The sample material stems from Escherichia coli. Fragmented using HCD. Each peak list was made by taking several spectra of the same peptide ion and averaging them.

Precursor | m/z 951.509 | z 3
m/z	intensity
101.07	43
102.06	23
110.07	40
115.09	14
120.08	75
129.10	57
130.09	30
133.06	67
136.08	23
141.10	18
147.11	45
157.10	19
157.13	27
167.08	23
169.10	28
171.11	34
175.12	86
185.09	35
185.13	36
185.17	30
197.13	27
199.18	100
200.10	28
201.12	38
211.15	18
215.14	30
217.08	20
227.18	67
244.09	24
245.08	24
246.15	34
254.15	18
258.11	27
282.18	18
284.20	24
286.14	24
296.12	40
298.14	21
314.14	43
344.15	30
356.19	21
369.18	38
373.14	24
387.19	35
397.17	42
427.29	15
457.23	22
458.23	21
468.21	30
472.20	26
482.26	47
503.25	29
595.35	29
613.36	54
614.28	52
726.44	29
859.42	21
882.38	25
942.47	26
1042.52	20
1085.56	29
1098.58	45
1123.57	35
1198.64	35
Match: IIDLSAIQDEVILVAADLTPSETAQLN
Probability: 0.90
Modified residues: none | Formula: C125H210N30O45 | Calculated mass: 2851.5066 Da | Bonds covered: 7 of 26 | Protein match: Phosphoenolpyruvate-protein phosphotransferase (ptsI, P08839) | Position in protein: 146-172 | Organism: Escherichia coli
Ions assigned:
- y1, 133.06
- y2, 246.15
- y8, 859.42
- b2, 227.18
- b6, 613.36
- b7, 726.44
- b10, 1098.58
- y3-H2O, 356.19
- b6-H2O, 595.35
- a2, 199.18
- internal AAD, 258.11
- internal LVA, 284.20
- internal TPS, 286.14
- internal PSE-H2O, 296.12
- internal PSE, 314.14
- internal DEV, 344.15
- internal QDE, 373.14
- internal DLSA, 387.19
- internal DEVI, 457.23
- internal QDEV, 472.20
- internal PSETAQ, 614.28
- Imm-Q, 101.07
- Imm-E, 102.06